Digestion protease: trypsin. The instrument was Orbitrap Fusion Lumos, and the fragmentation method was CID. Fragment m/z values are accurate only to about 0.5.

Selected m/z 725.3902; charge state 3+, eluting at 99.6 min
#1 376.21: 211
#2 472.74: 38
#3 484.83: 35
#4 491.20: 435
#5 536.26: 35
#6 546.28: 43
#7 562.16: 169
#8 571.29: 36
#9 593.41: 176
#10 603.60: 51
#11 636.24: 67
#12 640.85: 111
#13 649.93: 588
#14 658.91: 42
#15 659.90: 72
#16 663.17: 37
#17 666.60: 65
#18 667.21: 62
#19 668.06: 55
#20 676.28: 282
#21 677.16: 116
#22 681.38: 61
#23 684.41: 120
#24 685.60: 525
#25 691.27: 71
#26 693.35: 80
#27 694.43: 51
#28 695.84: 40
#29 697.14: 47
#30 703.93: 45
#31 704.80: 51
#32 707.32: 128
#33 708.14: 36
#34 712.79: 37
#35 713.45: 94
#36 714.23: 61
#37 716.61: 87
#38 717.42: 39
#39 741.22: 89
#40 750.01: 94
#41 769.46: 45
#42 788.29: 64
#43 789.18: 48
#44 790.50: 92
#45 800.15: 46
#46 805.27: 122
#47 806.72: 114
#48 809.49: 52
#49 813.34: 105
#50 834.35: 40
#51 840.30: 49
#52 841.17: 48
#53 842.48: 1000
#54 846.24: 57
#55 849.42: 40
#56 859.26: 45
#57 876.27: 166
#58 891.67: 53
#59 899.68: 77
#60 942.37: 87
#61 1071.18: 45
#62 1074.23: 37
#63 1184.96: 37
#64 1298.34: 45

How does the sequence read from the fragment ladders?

Precursor at m/z 725.3902 and 3+, hence neutral mass 2173.149 Da.

y-ion series, C-terminus onward, starting at 19.018 (water plus a proton):
y1 376.21: +357.19 = K(+229.16)
y2 491.20: +114.99 = D
y3 562.16: +70.96 = A
y4 676.28: +114.12 = N
y5 805.27: +128.99 = E
y6 876.27: +71.00 = A
How far from the last y ion to MH+? 1297.89 = a gap, left open

b series from the N-terminal end, starting value H+ (1.007):
b? 571.29: +570.28 = a gap, left open
b? 684.41: +113.12 = L/I
b? 813.34: +128.93 = E
b? 942.37: +129.03 = E

Across the two ladders, b 942.37 to the complement of y 876.27: 356.52 = a gap, left open

Result: <570.28>LEE<356.52>AENADK[TMT6plex], incomplete where a mass is shown. L = Leu or Ile.

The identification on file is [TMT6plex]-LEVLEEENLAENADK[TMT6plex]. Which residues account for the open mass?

570.28 = [TMT6plex]-LEV (calculated 570.358)
356.52 = ENL (calculated 356.170)
Whole peptide: calculated 2173.152 Da, measured 2173.149.

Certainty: 99%
Peaks accounted for: y1 at 376.21; y2 at 491.20; y3 at 562.16; y4 at 676.28; y5 at 805.27; y6 at 876.27; y10^2 at 681.38; b3 at 571.29; b4 at 684.41; b5 at 813.34; b6 at 942.37; b7^2 at 536.26; b8^2 at 593.41; b9^2 at 649.93; b10^2 at 685.60; b11^2 at 750.01; b12^2 at 806.72; b13^2 at 842.48; y5-NH3 at 788.29; y6-NH3 at 859.26; b9-H2O^2 at 640.85; b11-H2O^2 or b11-NH3^2 at 741.22; y4 isotope at 677.16